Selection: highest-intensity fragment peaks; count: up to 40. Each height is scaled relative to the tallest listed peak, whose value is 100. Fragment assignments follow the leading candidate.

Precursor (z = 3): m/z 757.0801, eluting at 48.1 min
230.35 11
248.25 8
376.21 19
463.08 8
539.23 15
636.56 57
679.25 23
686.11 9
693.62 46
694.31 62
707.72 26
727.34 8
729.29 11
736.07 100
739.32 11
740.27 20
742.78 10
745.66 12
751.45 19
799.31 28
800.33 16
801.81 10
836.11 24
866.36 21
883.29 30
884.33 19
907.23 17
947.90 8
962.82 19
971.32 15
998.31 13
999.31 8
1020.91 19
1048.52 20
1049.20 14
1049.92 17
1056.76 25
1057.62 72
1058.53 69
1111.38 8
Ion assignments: 376.21 y1 | 539.23 y2 | 636.56 b7^2+ | 694.31 b8^2+ | 736.07 y8^2+ | 799.31 b5 | 800.33 b5 iso1 | 801.81 b10^2+ | 866.36 y5-NH3 or b11^2+ | 883.29 y5 | 884.33 y5 iso1 | 907.23 y11^2+ | 947.90 b12^2+ | 971.32 y12^2+ | 998.31 y6 | 999.31 y6 iso1
Proposed peptides:
#1 [TMT6plex]-VQINDK[TMT6plex]DDTNEYK[TMT6plex] (0.99)
Chemical formula: C90[13C]12H164N21[15N]3O33
Calculated monoisotopic mass: 2268.2206 Da
Precursor error: -0.9 ppm
Intensity explained: 46%
Cleavages seen: 8 of 12
Protein: Son of sevenless homolog 1 (SOS1, Q07889)
Position in protein: 499-511
Precursor neutral mass: 2268.218 Da

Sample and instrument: Sample source (organism): Homo sapiens. Recorded for this sample: strain: WM3918; material: melanoma cells; genotype: CRKL overexpression; extract: anti-V5 immunoprecipitation; multiplexed groups: V5-tagged CRKL bait (6 replicates) and untagged CRKL control (5 replicates). The peptides result from digestion with trypsin. The fragmentation method was CID, and the measurements were made on Orbitrap Fusion Lumos. Low-resolution MS/MS; allow 0.5 m/z on fragment masses.